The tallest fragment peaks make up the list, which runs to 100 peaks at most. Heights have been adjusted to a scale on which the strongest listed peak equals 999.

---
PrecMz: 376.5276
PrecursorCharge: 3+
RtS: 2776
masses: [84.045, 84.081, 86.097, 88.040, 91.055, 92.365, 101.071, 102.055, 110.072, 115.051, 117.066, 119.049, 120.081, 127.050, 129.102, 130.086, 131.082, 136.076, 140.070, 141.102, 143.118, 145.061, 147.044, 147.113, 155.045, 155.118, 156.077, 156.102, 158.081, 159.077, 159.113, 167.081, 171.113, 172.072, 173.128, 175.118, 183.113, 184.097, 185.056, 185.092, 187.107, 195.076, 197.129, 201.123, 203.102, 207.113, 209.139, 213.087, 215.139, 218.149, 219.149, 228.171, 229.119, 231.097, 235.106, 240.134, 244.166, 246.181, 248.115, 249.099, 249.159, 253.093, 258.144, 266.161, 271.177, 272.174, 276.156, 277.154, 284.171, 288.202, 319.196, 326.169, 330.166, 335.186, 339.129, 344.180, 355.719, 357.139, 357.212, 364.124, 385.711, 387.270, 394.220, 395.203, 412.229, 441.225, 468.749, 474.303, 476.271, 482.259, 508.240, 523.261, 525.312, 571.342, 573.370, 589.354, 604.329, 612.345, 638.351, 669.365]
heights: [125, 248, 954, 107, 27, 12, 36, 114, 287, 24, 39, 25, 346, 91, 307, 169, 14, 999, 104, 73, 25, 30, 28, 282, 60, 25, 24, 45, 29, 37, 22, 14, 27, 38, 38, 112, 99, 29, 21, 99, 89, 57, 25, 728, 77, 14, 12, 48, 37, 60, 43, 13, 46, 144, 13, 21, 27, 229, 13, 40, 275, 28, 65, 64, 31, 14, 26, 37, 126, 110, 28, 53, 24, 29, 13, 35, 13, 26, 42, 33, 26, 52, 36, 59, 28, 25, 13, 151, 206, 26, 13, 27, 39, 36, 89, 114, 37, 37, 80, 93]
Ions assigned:
y1	147.11
y2	284.17
y3	412.23
y4	525.31
y5	612.35
y6	669.37
y6^2+	335.19
y7^2+	385.71
b2	229.12
y1-H2O	129.10
y1-NH3	130.09
y2-H2O	266.16
y3-H2O	394.22
y3-NH3	395.20
y8-H2O^2+	441.23
a1	88.04
a2	201.12
a3	330.17
GSL-H2O internal	240.13
GSL internal	258.14
LET-H2O internal	326.17
LET internal	344.18
Imm-E-H2O	84.05
Imm-K-NH3	84.08
Imm-L/I	86.10
Imm-Q	101.07
Imm-E	102.06
Imm-H	110.07
Best match: DLETGSLQHK
Chance of being right: 0.99
Modified residues: none
Chemical formula: C47H78N14O18
Precursor mass error: -0.8 ppm
Intensity explained: 45%
Backbone bonds with an ion: 8 of 9
Organism: Glycine max
Neutral mass: 1126.561 Da

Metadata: Source organism: Glycine max. Experimental condition: material: leaf; setting: growth chamber, vermiculite; time: 28 days after planting. Peptides were generated by digestion with trypsin. The mass spectrometer was Q Exactive HF.